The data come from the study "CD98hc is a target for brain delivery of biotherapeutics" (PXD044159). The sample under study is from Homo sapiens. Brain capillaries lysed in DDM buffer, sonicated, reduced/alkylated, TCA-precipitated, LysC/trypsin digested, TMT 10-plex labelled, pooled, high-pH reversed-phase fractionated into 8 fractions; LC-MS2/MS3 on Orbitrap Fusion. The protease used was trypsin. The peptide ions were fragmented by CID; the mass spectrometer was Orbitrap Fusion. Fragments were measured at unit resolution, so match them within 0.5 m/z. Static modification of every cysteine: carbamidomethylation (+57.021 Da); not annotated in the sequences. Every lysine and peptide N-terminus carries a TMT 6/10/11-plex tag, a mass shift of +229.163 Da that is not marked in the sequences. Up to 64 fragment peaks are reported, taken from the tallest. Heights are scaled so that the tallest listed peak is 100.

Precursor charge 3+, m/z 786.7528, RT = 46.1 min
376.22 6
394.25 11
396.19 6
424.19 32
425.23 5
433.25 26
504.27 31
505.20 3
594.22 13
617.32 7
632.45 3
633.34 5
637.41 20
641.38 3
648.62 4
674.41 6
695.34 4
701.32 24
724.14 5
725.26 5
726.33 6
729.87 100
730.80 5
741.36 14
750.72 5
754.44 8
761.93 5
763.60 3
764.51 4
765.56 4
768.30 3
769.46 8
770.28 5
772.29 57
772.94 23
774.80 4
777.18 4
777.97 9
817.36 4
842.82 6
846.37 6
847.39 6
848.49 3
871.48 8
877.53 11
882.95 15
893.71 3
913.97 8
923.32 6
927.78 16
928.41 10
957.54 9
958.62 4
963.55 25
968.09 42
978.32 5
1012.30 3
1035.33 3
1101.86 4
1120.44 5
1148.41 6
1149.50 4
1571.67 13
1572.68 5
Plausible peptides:
* GHP[+15.9949]GP[+15.9949]P[+15.9949]GPP[+15.9949]GEQGLP[+15.9949]GLAGK: 55%
* GHP[+15.9949]GPP[+15.9949]GP[+15.9949]P[+15.9949]GEQGLP[+15.9949]GLAGK: 10%
The fragments leave the site open.
Ions assigned (top candidate): y1+ 376.22; y2+ 433.25; y3+ 504.27; y4+ 617.32; y5+ 674.41; y6++ 394.25; y8+ 957.54; y13++ 741.36; y16++ 882.95; y18++ 968.09; b2+ 424.19; b4+ 594.22; b7+ 877.53; b11++ 637.41; b12++ 701.32; b13++ 729.87; b14+ 1571.67; b15++ 842.82; b16++ 871.48; b17++ 927.78; b18++ 963.55; y6-H2O+ 769.46; y15-H2O++ 817.36; a2+ 396.19; b2+ M+1 425.23; y3+ M+1 505.20; y6-H2O+ M+1 770.28; y8+ M+1 958.62; b14+ M+1 1572.68